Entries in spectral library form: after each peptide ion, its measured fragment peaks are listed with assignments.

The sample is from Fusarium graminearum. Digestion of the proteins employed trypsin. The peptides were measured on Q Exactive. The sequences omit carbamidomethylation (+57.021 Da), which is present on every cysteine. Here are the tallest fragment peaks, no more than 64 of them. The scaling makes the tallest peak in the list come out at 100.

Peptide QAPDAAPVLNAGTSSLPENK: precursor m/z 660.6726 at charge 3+
147.113 7 y1
154.098 4
155.082 13
158.093 5 NA-CO internal
159.077 5 GT internal
169.134 10 PV-CO internal
172.108 15 a2
182.093 7 b2-H2O
186.088 6 NA internal
197.129 8 PV internal
200.104 10 b2
210.026 4
213.087 13 PD internal
226.120 5
227.103 8 PE internal
228.135 11 LN internal
244.130 7 y4++
254.150 7
261.156 24 y2
284.125 18 APD internal
310.213 5 PVL internal
317.152 4
326.160 14
341.147 10 PEN internal
355.162 22 APDA internal
372.189 5 y3-H2O
395.157 10 b4-NH3
408.192 5
424.257 10 PVLN internal
452.218 6 PDAAP internal
465.214 5 b5-H2O
466.194 14 b5-NH3
469.243 7 y4-H2O
470.226 11 y4-NH3
487.253 100 y4
495.296 5 PVLNA internal
536.249 15 b6-H2O
537.234 15 b6-NH3
551.284 12 PDAAPV internal
554.259 37 b6
600.336 9 y5
651.314 5 b7
664.374 5
687.368 13 y6
705.374 5 y14-NH3++
732.369 12 b8-H2O
750.380 23 b8
774.403 19 y7
801.379 4
846.453 5
849.450 5
856.343 5
863.455 7
875.454 10 y8
913.447 4
914.456 16 y9-H2O
932.471 30 y9
977.491 4
985.500 4 y10-H2O
1003.507 9 y10
1027.539 7
1099.545 4 y11-H2O
1117.550 9 y11
1190.604 5
Chance of being right: 0.99

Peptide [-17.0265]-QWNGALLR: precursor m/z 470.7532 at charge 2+
70.030 6
70.066 14
72.082 7
84.045 7 a1
86.097 42 L/I immonium
87.056 23 N immonium
88.040 5
110.072 3
112.087 4 R-NH3 immonium
116.071 4
120.082 8
129.103 4
130.066 96
132.081 28
136.076 4
139.050 6
144.077 6 NG-CO internal
153.066 9
156.082 3
156.113 3
158.093 9 y1-NH3
159.092 9 W immonium
170.060 5
172.072 13 NG internal
175.120 92 y1
181.061 4
187.087 25
199.181 7 LL-CO internal
201.148 3
225.103 8
227.176 6 LL internal
242.151 7 GAL internal
243.110 8 NGA internal
253.097 8
270.124 100 a2
271.177 15 y2-NH3
280.109 25 b2-H2O
283.105 16
284.167 6
288.204 71 y2
295.105 5
296.139 8
298.119 33 b2
305.172 15
313.195 6
324.135 17
339.169 4
356.192 3 NGAL internal
366.251 4
367.142 4
384.167 6 a3
384.262 6 y3-NH3
398.212 6
401.288 99 y3
412.162 32 b3
495.201 27
523.195 4 b5-NH3
529.347 97 y5
539.331 6
540.220 4 b5
608.350 6
626.364 52 y6-NH3
643.390 52 y6
654.355 7
Chance of being right: 0.99

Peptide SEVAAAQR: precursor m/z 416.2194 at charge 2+
60.045 10 a1
70.030 1
70.066 3
72.082 43 V immonium
84.045 2 E-H2O immonium
84.082 2
86.097 3
87.056 2
101.071 3 Q immonium
102.055 4 E immonium
110.072 3
112.088 2 R-NH3 immonium
115.087 2 AA-CO internal
116.071 1
126.056 11
143.082 4 AA internal
143.118 10 VA-CO internal
144.066 3
153.066 1
154.050 15
158.093 2 y1-NH3
171.077 17
171.113 10 VA internal
172.061 3
175.120 17 y1
183.114 2
189.088 75 a2
199.072 2 b2-H2O
200.104 3 AQ internal
201.124 2
214.119 1 AAA internal
217.083 100 b2
226.119 1
231.147 1
242.151 3 VAA internal
258.649 1 y5++
268.140 2
269.125 2
270.147 1
271.139 1 AAQ internal
282.146 1
286.152 7 y2-NH3
288.157 1 a3
298.141 2 b3-H2O
303.178 4 y2
308.182 1 y6++
316.151 13 b3
339.177 1
340.162 3
342.175 2
357.190 4 y3-NH3
359.030 1
374.216 14 y3
387.190 1 b4
428.226 3 y4-NH3
445.253 41 y4
499.265 3 y5-NH3
516.291 80 y5
598.331 1 y6-NH3
615.359 45 y6
726.389 1 y7-H2O
Chance of being right: 0.99

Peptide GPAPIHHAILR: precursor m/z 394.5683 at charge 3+
84.045 6
84.082 12
86.097 55 L/I immonium
101.072 4
102.056 3
110.072 100 H immonium
115.087 5
116.071 3
120.081 8
127.087 61 a2
129.103 14
130.087 5
136.076 6
141.103 25 PA-CO internal
147.113 7
155.082 50 b2
158.093 6 y1-NH3
169.098 16 PA internal
171.114 4
175.119 33 y1
181.110 4 HA-CO internal
183.150 15
187.144 4
199.108 3
209.104 4 HA internal
215.139 5
223.109 3
226.119 7 b3
228.171 3
251.151 5 IH internal
253.094 10
258.099 3
271.177 4 y2-NH3
272.172 4
275.125 6 HH internal
279.145 4
288.204 4 y2
305.196 21 y5++
319.531 4 y8+++
348.203 7 PIH internal
356.207 4
359.182 10
373.726 41 y6++
375.563 4 y10+++
401.288 5 y3
413.226 7
430.270 8 y7++
435.264 7
448.232 5
472.326 28 y4
478.795 23 y8++
512.297 4
514.313 17 y9++
536.321 14
547.321 6
576.291 12
609.385 47 y5
613.346 3
620.306 5
651.348 23
677.340 15
710.398 5
746.444 24 y6
859.527 7 y7
Chance of being right: 0.99

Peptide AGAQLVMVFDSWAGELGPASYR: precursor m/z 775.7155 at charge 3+
175.119 10 y1
187.073 4 GE internal
195.984 3
200.103 7 b3
202.083 3
226.506 4
227.081 3
231.116 4 VM internal
257.126 5 GAQ internal
263.103 5 FD internal
297.155 6 y5++
324.192 4
328.163 7 b4
338.183 5 y2
353.183 6
382.206 4 y7++
396.227 6
413.252 5 a5
425.213 8 y3
436.643 4
441.246 16 b5
452.249 7
495.295 6
496.253 7 y4
540.315 14 b6
558.413 4
593.305 43 y5
632.326 5 y6-H2O
633.298 6 y6-NH3
650.327 100 y6
671.353 9 b7
682.333 5
720.793 5
763.417 39 y7
770.421 13 b8
892.451 7 y8
893.472 5
949.479 62 y9
1020.511 32 y10
1021.528 18
1022.516 5
1119.545 6 b11
Chance of being right: 0.99

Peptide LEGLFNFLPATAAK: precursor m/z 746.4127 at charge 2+
120.081 37 F immonium
129.103 19 y1-H2O
130.050 5
130.066 7
130.087 10 y1-NH3
136.076 8
143.119 13 GL-CO internal
147.113 16 y1
159.092 16
169.061 6 EG-H2O internal
169.134 5
171.113 11 GL internal
175.119 11
183.114 5
183.150 5
185.165 4
187.072 37 EG internal
200.140 13 y2-H2O
201.124 5 y2-NH3
218.151 14 y2
228.135 8
230.114 5
233.166 6 LF-CO internal
234.123 5 FN-CO internal
237.125 7
252.135 12 PAT-H2O internal
261.161 5 LF internal
262.119 17 FN internal
270.145 8 PAT internal
272.158 15 a3
282.145 12 b3-H2O
289.189 11 y3
300.155 36 b3
323.171 7
341.183 9 PATA internal
368.220 5
375.203 10 LFN internal
385.246 33 a4
390.236 14 y4
409.188 7 FNF internal
412.220 10 PATAA internal
413.237 6 b4
416.253 15
419.229 7
447.226 8 EGLF internal
477.251 5
532.315 10
540.313 9 y6-H2O
544.243 6
558.327 100 y6
560.320 5
657.323 5 b6-NH3
660.311 5
671.410 30 y7
693.380 18
776.400 5
804.388 6 b7-NH3
818.480 26 y8
821.415 8 b7
932.521 32 y9
934.507 11 b8
935.493 7
1079.591 26 y10
1192.665 5 y11
Chance of being right: 0.98